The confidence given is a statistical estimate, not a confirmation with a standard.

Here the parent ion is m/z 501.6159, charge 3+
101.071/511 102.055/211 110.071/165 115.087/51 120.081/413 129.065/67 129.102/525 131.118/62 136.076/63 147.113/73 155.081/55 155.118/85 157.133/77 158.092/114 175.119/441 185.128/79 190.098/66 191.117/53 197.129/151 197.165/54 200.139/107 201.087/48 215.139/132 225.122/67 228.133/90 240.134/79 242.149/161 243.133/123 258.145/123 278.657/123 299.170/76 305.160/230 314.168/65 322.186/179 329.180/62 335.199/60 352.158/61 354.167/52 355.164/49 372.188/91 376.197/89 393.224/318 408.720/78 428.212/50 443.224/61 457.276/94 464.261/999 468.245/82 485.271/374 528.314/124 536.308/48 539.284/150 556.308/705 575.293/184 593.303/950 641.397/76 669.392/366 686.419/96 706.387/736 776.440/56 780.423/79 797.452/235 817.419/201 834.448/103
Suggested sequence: KENIALQLEAAFR - 99%
Modified residues: none
Formula: C67H111N19O20
Calculated monoisotopic mass: 1501.8253 Da
Error: +0.4 ppm
Intensity explained: 83%
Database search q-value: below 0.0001
Protein match: ATP synthase subunit b, mitochondrial (ATPsynB, Q94516)
Taxon: Drosophila melanogaster
Measured neutral mass: 1501.826 Da
Residues whose order the peaks leave open: K1-E2
Assignments: 101.071 is Imm-Q, 102.055 is Imm-E, 120.081 is Imm-F, 157.133 is IA-CO internal, 158.092 is y1-NH3, 175.119 is y1, 185.128 is IA internal, 200.139 is NI-CO internal, 201.087 is EA internal, 215.139 is LE-CO internal, 225.122 is LE-H2O internal, 228.133 is NI internal, 240.134 is b2-H2O, 242.149 is LQ internal, 243.133 is LE internal, 258.145 is b2, 278.657 is b5 2+, 299.170 is NIA internal, 305.160 is y2-NH3, 322.186 is y2, 335.199 is b6 2+, 355.164 is b3-NH3, 372.188 is b3, 376.197 is y3-NH3, 393.224 is y3, 408.720 is y7-H2O 2+, 428.212 is ENIA internal, 457.276 is a4, 464.261 is y4, 468.245 is b4-NH3, 485.271 is b4, 528.314 is a5, 539.284 is b5-NH3, 556.308 is b5, 575.293 is y5-H2O, 593.303 is y5, 641.397 is a6, 669.392 is b6, 706.387 is y6, 780.423 is b7-NH3, 797.452 is b7, 817.419 is y7-NH3, 834.448 is y7

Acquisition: Sample origin: Drosophila melanogaster. The proteins were cleaved with trypsin. MS2 spectra: HCD, acquired on Q Exactive.